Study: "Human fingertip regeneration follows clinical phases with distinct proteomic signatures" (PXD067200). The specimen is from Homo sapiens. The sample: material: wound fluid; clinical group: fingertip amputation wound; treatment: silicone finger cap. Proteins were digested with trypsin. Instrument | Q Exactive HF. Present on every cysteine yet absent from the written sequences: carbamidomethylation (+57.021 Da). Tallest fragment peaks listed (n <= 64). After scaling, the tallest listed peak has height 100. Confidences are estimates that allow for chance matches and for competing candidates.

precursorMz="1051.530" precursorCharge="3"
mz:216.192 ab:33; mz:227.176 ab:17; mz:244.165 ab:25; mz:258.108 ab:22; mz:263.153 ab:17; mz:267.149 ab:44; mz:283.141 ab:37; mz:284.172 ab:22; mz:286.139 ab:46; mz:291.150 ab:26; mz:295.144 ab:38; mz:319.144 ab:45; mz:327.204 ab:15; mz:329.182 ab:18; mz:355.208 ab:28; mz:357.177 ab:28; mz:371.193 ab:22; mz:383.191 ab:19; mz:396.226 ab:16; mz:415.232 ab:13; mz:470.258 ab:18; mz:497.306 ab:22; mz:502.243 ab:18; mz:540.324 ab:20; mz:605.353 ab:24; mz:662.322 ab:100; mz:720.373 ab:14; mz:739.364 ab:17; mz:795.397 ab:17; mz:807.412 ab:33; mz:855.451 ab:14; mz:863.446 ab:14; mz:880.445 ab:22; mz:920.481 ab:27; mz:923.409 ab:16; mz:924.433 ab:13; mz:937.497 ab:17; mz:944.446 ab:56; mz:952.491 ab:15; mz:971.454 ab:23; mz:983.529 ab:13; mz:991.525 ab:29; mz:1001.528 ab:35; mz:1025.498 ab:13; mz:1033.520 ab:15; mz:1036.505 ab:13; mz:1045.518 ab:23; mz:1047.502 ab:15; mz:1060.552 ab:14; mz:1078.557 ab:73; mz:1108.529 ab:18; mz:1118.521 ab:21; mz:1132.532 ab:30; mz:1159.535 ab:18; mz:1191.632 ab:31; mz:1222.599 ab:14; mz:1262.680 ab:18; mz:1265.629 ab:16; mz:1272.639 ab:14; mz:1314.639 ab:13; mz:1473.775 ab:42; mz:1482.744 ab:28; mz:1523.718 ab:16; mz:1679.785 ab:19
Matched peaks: 1078.557 is y10, 286.139 is internal VAD, 267.149 is y2-NH3, 1473.775 is y14, 283.141 is internal PNA, 807.412 is y7, 1191.632 is y11, 991.525 is y9, 357.177 is internal VADA, 355.208 is y3, 920.481 is y8, 605.353 is y5, 1045.518 is p-H2O+++, 284.172 is y2, 371.193 is internal ADAL, 258.108 is internal ADA, 1679.785 is b16, 329.182 is internal LTN, 1262.680 is y12, 1108.529 is b22-NH3++, 396.226 is internal PNAL, 1265.629 is b25-H2O++, 327.204 is b3, 720.373 is y6, 1060.552 is y10-H2O
Top hit: K[Formyl]VADALTNAVAHVDDMPNALSALSDLHAHK
Chance of being right: 35%
Lower-ranked matches: something unlisted, 65%
Neutral mass: 3151.568 Da